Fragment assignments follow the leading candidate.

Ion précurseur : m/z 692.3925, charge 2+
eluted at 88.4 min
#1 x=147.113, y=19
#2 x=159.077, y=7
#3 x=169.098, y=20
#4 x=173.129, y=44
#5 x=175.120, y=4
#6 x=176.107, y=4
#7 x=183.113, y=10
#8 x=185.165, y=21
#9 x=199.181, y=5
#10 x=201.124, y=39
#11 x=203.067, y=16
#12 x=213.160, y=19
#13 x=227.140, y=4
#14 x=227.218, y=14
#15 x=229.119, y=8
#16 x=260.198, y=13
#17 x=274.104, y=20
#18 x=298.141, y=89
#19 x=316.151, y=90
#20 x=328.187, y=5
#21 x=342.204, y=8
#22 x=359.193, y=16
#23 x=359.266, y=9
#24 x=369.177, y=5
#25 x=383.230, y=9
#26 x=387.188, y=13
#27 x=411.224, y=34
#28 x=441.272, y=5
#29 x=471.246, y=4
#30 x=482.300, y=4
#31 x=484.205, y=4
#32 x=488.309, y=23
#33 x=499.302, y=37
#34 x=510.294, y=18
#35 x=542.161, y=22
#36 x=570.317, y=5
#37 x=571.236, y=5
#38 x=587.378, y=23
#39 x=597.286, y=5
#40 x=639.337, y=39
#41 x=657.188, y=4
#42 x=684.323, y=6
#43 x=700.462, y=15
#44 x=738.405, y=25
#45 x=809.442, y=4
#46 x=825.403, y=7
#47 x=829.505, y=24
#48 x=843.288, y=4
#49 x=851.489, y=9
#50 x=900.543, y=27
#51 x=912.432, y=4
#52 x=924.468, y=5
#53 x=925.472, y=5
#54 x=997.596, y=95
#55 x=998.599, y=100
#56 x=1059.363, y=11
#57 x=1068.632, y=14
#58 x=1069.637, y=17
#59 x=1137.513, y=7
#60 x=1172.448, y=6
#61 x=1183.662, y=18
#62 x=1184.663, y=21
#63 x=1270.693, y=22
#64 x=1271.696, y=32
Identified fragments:
* 147.113 = y1 +K
* 260.198 = y2 +L
* 359.266 = y3 +V
* 488.309 = y4 +E
* 587.378 = y5 +V
* 700.462 = y6 +I
* 829.505 = y7 +Q(+0.98)
* 900.543 = y8 +A
* 997.596 = y9 +P
* 499.302 = y9++
* 1068.632 = y10 +A
* 1183.662 = y11 +D
* 1270.693 = y12 +S
* 201.124 = b2 +IS
* 316.151 = b3 +D
* 387.188 = b4 +A
* 684.323 = b7 +PAQ(+0.98)
* 183.113 = b2-H2O
* 298.141 = b3-H2O
* 369.177 = b4-H2O
* 173.129 = a2
* 359.193 = a4
* 169.098 = internal AP
* 185.165 = internal IV-CO
* 203.067 = internal SD
* 213.160 = internal IV
* 229.119 = internal VE
* 274.104 = internal SDA
* 328.187 = internal VEV
* 342.204 = internal Q(+0.98)IV
* 411.224 = internal PAQ(+0.98)I
* 441.272 = internal IVEV
* 471.246 = internal Q(+0.98)IVE
* 510.294 = internal PAQ(+0.98)IV
* 639.337 = internal PAQ(+0.98)IVE
* 998.599 = y9 iso1
* 1069.637 = y10 iso1
* 1184.663 = y11 iso1
* 1271.696 = y12 iso1
Leading candidate: ISDAPAQ(+0.98)IVEVLK
Estimated confidence: near certain
Molecular formula: C62H106N14O21 | Calculated mass: 1382.7657 Da | Share of listed intensity explained: 85% | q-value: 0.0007 | Neutral mass: 1382.770 Da | Order taken from the database: none

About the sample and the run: Organism: Danio rerio. Digestion of the proteins employed trypsin. Fragmentation: HCD.